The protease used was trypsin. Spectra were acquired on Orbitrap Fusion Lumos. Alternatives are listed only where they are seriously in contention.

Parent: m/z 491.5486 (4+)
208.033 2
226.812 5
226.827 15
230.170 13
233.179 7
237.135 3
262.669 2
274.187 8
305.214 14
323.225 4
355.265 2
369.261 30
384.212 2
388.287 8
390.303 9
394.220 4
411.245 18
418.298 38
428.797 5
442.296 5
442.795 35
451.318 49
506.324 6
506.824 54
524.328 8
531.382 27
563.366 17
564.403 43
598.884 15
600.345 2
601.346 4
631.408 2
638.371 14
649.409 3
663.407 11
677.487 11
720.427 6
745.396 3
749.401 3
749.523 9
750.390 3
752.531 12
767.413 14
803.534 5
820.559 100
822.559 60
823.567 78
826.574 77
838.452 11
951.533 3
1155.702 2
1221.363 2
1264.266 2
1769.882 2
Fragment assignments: {"y_2": 274.187, "y_3": 411.245, "y_4": 524.328, "y_4++": 262.669, "y_5": 638.371, "y_6": 767.413, "y_6++": 384.212, "y_7": 838.452, "y_8": 951.533, "b_1++": 369.261, "b_2++": 442.795, "b_3++": 506.824, "b_4++": 563.366, "b_5++": 598.884, "b_6++": 663.407, "b_7++": 720.427, "y_3-NH3": 394.220, "y_6-H2O": 749.401, "y_6-NH3": 750.390, "cleaved tag": 305.214}
Likeliest peptide: (+304.21)-K(+304.21)FQLAENIHVR
Match probability: 0.99
Also possible: none
Chemical formula: C77[13C]14H149N21[15N]4O22
Calculated monoisotopic mass: 1962.1660 Da
Precursor mass error: -0.4 ppm
Share of listed intensity explained: 31%
Bond coverage: 9 of 10
Residues whose order the peaks leave open: V10-R11